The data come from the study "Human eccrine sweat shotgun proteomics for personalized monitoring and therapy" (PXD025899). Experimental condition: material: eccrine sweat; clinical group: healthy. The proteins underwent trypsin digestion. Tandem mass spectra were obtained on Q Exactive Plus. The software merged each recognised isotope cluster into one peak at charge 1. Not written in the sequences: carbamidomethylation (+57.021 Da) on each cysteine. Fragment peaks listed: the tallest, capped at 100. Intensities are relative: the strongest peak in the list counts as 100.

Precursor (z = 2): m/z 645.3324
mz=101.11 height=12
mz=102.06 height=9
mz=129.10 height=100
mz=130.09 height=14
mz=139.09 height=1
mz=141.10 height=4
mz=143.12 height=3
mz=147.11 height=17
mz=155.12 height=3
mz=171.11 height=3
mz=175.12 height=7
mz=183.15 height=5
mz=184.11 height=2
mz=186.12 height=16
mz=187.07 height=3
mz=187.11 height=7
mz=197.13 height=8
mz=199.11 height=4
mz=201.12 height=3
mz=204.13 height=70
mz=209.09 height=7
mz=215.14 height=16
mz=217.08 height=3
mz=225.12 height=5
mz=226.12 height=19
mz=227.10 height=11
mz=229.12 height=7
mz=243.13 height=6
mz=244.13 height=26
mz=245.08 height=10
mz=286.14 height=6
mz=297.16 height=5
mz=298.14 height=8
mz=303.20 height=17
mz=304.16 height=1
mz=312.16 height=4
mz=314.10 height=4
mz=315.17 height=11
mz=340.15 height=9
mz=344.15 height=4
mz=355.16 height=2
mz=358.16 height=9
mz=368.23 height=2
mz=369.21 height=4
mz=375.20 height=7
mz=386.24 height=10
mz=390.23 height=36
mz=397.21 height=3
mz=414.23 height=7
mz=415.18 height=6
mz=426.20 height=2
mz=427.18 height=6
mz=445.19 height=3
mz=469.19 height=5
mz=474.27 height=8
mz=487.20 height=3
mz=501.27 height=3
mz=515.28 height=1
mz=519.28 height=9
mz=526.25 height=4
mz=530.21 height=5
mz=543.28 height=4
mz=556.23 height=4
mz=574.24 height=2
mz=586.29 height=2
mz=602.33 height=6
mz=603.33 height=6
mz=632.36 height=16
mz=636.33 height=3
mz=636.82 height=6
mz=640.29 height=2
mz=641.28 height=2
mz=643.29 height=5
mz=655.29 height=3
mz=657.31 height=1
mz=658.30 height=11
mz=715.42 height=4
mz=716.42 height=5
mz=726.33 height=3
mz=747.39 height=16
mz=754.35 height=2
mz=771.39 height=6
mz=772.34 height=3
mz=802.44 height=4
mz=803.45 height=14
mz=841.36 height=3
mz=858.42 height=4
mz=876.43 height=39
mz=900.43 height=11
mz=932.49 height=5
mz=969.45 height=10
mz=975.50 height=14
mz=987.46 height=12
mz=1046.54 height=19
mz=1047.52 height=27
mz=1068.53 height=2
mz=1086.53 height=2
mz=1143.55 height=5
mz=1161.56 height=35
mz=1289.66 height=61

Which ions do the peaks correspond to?
101.11 -> a1+; 102.06 -> E immonium; 129.10 -> y1-H2O+; 130.09 -> y1-NH3+; 143.12 -> AV-CO internal; 147.11 -> y1+; 171.11 -> AV internal; 186.12 -> y2-H2O+; 187.07 -> DA internal; 187.11 -> y2-NH3+; 201.12 -> VE-CO internal; 204.13 -> y2+; 215.14 -> LE-CO internal; 217.08 -> ES internal; 225.12 -> LE-H2O internal; 226.12 -> b2-H2O+; 227.10 -> b2-NH3+; 229.12 -> VE internal; 243.13 -> LE internal; 244.13 -> b2+; 245.08 -> ED internal; 286.14 -> DAV internal; 297.16 -> b3-H2O+; 298.14 -> b3-NH3+; 303.20 -> y3+; 315.17 -> b3+; 340.15 -> EDL-H2O internal; 344.15 -> VED internal; 358.16 -> EDL internal; 386.24 -> a4+; 390.23 -> y4+; 397.21 -> b4-NH3+; 414.23 -> b4+; 415.18 -> DAVE internal; 445.19 -> DLES internal; 487.20 -> EDLE internal; 501.27 -> y5-H2O+; 515.28 -> a5+; 519.28 -> y5+; 526.25 -> b5-NH3+; 543.28 -> b5+; 632.36 -> y6+; 636.33 -> prec-H2O++; 636.82 -> prec-NH3++; 640.29 -> b6-H2O+; 641.28 -> b6-NH3+; 658.30 -> b6+; 747.39 -> y7+; 771.39 -> b7+; 858.42 -> y8-H2O+; 876.43 -> y8+; 900.43 -> b8+; 969.45 -> b9-H2O+; 975.50 -> y9+; 987.46 -> b9+; 1046.54 -> y10+; 1068.53 -> b10-H2O+; 1086.53 -> b10+; 1143.55 -> b11+; 1161.56 -> y11+; 1289.66 -> prec+

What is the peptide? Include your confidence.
{"KDAVEDLESVGK": 0.99}

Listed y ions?
y1, y2, y3, y4, y5, y6, y7, y8, y9, y10 and y11.

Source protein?
Dermcidin (DCD, P81605), residues 85 to 96.